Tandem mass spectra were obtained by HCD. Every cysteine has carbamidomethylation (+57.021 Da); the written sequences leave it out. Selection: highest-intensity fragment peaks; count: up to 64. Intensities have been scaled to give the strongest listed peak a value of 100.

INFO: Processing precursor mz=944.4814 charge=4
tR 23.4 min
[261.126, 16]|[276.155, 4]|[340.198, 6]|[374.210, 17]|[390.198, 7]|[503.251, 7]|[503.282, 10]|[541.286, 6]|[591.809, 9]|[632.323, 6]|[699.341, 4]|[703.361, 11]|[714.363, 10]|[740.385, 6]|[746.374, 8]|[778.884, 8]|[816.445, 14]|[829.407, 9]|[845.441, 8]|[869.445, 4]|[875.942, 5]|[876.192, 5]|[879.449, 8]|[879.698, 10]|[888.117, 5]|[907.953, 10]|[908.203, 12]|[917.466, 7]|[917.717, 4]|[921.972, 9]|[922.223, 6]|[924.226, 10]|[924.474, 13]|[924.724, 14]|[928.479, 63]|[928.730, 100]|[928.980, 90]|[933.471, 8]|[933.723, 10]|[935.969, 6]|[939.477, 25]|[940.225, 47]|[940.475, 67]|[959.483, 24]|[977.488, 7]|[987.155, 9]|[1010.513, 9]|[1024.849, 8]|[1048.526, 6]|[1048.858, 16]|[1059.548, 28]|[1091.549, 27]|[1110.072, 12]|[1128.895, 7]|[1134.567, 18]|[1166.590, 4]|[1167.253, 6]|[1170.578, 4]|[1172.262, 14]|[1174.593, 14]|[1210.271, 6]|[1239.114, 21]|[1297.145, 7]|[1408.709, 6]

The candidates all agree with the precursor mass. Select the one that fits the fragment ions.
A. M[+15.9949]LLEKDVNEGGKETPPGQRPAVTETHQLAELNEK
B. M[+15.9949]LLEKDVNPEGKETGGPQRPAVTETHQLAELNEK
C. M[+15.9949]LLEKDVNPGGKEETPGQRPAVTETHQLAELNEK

C: M[+15.9949]LLEKDVNPGGKEETPGQRPAVTETHQLAELNEK. Match counts for b and y ions: 31 for A, 31 for B and 38 for C.

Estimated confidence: secure, 99%
Ions assigned: [(276.16, "y2"), (390.20, "y3"), (503.28, "y4"), (632.32, "y5"), (703.36, "y6"), (816.45, "y7"), (541.29, "y9^2"), (591.81, "y10^2"), (1059.55, "y19^2"), (1110.07, "y20^2"), (740.39, "y20^3"), (1174.59, "y21^2"), (1239.11, "y22^2"), (888.12, "y24^3"), (1408.71, "y26^2"), (939.48, "y26^3"), (977.49, "y27^3"), (1010.51, "y28^3"), (1048.86, "y29^3"), (1134.57, "y31^3"), (1172.26, "y32^3"), (879.45, "y32^4"), (261.13, "b2"), (374.21, "b3"), (503.25, "b4"), (746.37, "b6"), (845.44, "b7"), (959.48, "b8"), (1170.58, "b11"), (714.36, "b13^2"), (778.88, "b14^2"), (829.41, "b15^2"), (1048.53, "b19^2"), (1297.15, "b24^2"), (987.16, "b27^3"), (1024.85, "b28^3"), (1091.55, "b30^3"), (1167.25, "b32^3"), (1210.27, "b33^3"), (928.48, "precursor-CH4SO^4"), (940.23, "precursor-NH3^4"), (340.20, "internal PGGK"), (879.70, "y32^4 iso1"), (928.73, "precursor-CH4SO^4 iso1"), (928.98, "precursor-CH4SO^4 iso2"), (940.48, "precursor-NH3^4 iso1")]